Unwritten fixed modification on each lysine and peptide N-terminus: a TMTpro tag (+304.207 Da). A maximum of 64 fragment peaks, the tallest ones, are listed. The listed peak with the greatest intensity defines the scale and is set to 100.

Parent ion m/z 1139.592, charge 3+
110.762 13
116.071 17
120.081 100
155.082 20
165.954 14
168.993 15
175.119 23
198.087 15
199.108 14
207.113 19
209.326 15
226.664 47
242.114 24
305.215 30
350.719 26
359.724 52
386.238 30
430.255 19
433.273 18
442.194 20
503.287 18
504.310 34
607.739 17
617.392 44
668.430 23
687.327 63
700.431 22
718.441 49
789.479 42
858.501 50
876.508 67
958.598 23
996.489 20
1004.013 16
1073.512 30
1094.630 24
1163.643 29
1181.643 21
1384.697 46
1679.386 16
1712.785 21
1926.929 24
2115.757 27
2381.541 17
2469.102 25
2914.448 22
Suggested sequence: QALTASFASLPVPGTGETPTLGTLDFYMAR (confidence 0.90)
Formula: C148[13C]7H243N35[15N]2O47S
Calculated monoisotopic mass: 3415.7658 Da
Share of listed intensity explained: 57%
Bonds covered: 12 of 29
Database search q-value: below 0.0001
Measured neutral mass: 3415.754 Da
Peak annotations: 120.081: imm(F), 876.508: b6, 687.327: y5, 858.501: b6-H2O, 718.441: b4, 1384.697: y12, 617.392: b3, 789.479: b5, 504.310: b2, 305.215: tag ion, 1073.512: y9, 1163.643: b9-H2O, 1926.929: y18, 175.119: y1, 700.431: b4-H2O, 1181.643: b9, 155.082: internal PG, 442.194: internal PGTGE, 433.273: b1, 199.108: internal TP

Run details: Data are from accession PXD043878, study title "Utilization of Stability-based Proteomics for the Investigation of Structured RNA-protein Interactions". Origin (species): Homo sapiens. Protease used: trypsin. These are HCD spectra acquired on Orbitrap Exploris 480.